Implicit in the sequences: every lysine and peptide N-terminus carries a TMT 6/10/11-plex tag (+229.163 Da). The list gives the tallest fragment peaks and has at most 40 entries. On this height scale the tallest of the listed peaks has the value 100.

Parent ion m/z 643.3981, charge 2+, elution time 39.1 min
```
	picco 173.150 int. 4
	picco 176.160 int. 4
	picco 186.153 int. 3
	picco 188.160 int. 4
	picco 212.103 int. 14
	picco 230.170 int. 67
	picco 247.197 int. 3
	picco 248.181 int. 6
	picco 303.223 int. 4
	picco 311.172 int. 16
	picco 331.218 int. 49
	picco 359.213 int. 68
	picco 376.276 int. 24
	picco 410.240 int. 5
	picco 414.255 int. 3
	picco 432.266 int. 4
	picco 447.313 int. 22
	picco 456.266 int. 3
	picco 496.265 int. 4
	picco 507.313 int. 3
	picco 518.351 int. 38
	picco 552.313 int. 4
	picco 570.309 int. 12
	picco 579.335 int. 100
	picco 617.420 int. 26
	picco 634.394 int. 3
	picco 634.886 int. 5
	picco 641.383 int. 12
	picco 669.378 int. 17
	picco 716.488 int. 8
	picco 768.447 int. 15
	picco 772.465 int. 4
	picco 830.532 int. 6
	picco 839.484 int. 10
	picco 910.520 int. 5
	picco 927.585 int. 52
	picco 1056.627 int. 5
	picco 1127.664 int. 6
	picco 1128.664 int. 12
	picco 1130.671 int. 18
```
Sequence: EPNVVAAK (confidence 99%)
Elemental formula: C52[13C]8H102N12[15N]2O16 | Protein: L-serine deaminase (Srr, Q9VHF0) | Taxon: Drosophila melanogaster
Assigned peaks:
internal PN	212.103
intact tag	230.170
internal PNV	311.172
a1	331.218
b1	359.213
y1	376.276
internal PNVV	410.240
y2	447.313
b2	456.266
y3	518.351
internal PNVVAA	552.313
b3	570.309
y4	617.420
precursor-H2O²⁺	634.394
precursor-NH3²⁺	634.886
a4	641.383
b4	669.378
y5	716.488
b5	768.447
y6	830.532
b6	839.484
b7	910.520
y7	927.585

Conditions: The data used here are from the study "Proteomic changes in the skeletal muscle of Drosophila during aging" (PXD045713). This one is from Drosophila melanogaster. Sample conditions: run type: fraction series; strain: w1118; material: thorax (skeletal muscle), male; mixed conditions: age 1 week and 8 weeks; fraction: 13. Enzyme used for proteolysis: trypsin. How were the spectra acquired? On Orbitrap Fusion, using HCD.